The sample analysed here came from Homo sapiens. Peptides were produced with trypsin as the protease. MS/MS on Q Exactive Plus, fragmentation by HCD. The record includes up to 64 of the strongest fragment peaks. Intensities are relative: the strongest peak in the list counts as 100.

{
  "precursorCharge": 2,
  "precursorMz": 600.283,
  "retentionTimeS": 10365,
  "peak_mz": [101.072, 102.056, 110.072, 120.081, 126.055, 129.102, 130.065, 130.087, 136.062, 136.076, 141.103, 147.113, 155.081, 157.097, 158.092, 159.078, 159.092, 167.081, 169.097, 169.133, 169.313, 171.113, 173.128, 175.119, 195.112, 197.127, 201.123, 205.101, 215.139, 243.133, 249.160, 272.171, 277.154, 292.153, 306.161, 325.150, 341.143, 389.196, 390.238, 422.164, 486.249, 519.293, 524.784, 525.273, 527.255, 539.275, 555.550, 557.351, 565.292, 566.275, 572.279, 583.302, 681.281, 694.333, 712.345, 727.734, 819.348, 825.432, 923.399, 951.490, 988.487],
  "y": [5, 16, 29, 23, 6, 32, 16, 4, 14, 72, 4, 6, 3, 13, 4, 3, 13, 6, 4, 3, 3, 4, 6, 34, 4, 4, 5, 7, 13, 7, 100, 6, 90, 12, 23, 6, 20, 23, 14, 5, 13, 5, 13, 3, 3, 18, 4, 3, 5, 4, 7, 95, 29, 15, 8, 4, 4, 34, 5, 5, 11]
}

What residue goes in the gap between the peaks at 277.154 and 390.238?
The two peaks differ by 113.084; this matches leucine or isoleucine (L/I), residue mass 113.084.

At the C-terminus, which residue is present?
Arginine, symbol R.

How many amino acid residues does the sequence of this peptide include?
Peptide length = 9 residues.

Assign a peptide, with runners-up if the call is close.
IYLEPPT(ph)MR
Certainty: 0.99
Could also be: none found

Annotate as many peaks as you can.
102.056 → E immonium
136.076 → Y immonium
158.092 → y1-NH3
175.119 → y1
195.112 → PP internal
215.139 → LE-CO internal
243.133 → LE internal
249.160 → a2
277.154 → b2
292.153 → y5-H3PO4(2+)
306.161 → y2
341.143 → y5(2+)
389.196 → y3-H3PO4
390.238 → b3
486.249 → y4-H3PO4
583.302 → y5-H3PO4
681.281 → y5
712.345 → y6-H3PO4
825.432 → y7-H3PO4
923.399 → y7
988.487 → y8-H3PO4

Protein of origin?
Golgi phosphoprotein 3-like (GOLPH3L, Q9H4A5), residues 89 to 97.

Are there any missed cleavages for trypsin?
Zero.

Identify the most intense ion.
The ion a2 gives the peak at m/z 249.160; it corresponds to the first 2 residues (IY), charge 1+, minus CO.